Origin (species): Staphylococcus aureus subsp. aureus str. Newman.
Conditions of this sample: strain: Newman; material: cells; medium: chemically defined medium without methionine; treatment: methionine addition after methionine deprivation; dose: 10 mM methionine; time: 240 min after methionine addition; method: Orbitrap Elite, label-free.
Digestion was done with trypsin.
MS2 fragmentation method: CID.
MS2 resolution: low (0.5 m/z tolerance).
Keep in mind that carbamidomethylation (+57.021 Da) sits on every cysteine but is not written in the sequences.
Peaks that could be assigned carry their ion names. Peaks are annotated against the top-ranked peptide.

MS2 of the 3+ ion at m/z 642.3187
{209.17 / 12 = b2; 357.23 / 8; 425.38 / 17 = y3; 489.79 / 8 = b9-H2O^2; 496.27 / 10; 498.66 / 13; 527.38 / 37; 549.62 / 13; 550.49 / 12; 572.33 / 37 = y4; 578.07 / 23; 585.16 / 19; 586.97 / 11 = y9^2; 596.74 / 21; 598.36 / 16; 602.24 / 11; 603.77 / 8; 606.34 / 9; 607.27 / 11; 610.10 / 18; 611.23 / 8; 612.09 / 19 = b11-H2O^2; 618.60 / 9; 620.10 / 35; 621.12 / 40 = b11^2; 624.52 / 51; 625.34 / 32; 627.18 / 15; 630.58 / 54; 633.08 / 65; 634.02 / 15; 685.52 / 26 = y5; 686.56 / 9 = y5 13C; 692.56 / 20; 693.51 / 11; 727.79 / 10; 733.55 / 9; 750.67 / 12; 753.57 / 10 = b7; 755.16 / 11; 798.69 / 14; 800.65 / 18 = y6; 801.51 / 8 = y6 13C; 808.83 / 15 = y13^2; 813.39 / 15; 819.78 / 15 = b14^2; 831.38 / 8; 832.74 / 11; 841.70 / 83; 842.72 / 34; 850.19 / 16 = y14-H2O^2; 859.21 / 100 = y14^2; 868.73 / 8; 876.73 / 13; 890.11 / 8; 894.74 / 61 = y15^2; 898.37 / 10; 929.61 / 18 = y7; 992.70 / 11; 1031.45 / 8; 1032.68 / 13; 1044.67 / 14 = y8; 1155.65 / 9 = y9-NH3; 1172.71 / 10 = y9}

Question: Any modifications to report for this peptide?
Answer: Negative.

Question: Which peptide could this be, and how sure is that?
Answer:
#1 HATSKLDQDEDLFHIR - highly likely

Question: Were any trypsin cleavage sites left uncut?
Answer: 1, namely after K5.

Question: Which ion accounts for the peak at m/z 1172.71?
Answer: Peak at m/z 1172.71, assigned y9: the last 9 residues (QDEDLFHIR), charge 1+.

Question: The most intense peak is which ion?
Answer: The ion y14^2 gives the peak at m/z 859.21; it corresponds to the last 14 residues (TSKLDQDEDLFHIR), charge 2+.